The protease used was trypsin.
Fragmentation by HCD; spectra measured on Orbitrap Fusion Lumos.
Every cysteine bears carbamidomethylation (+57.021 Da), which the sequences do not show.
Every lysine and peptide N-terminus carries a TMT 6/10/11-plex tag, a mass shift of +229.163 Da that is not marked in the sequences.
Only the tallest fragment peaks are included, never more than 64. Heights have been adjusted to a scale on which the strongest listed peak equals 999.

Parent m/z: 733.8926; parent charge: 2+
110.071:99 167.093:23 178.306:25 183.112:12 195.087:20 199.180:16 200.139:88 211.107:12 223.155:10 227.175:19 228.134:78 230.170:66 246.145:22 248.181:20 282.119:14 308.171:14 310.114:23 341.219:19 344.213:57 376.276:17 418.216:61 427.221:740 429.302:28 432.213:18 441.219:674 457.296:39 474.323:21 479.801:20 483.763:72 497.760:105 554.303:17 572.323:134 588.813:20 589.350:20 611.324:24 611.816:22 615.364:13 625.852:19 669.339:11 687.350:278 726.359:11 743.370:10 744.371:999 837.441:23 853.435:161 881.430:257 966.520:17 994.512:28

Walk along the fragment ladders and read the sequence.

Neutral precursor mass: 1465.771 Da, from m/z 733.8926 at charge 2+.

b ladder as read from the N-terminus, with a proton (1.007) as the base:
b1 344.213: +343.206 = N with the terminal +229.16
b2 457.296: +113.083 = L/I
b3 572.323: +115.027 = D
b4 687.350: +115.027 = D
b5 744.371: +57.021 = G
b6 881.430: +137.059 = H
b7 994.512: +113.082 = L/I
From: last b ion; to: whole peptide (MH+ - H2O); difference: 454.26 = a stretch of undetermined residues

Together the steps give NLDDGHL[454.26], with each open stretch written as its mass. Mass does not tell L from I, so L stands for either.

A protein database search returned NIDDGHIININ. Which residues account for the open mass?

Gap 454.26 -> ININ (454.254)
Whole peptide: calculated 1465.773 Da, measured 1465.771.

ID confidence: 99%
Marked peaks: 110.071 imm H, 167.093 int. GH-CO, 195.087 int. GH, 199.180 int. II-CO, 227.175 int. II, 228.134 y2-H2O, 230.170 cleaved tag, 246.145 y2, 308.171 int. GHI, 310.114 int. DGH, 341.219 int. IIN, 344.213 b1, 429.302 a2, 432.213 b6-H2O++, 441.219 b6++, 457.296 b2, 497.760 b7++, 554.303 b8++, 572.323 b3, 611.324 b9++, 669.339 b4-H2O, 687.350 b4, 726.359 b5-H2O, 744.371 b5, 853.435 a6, 881.430 b6, 966.520 a7, 994.512 b7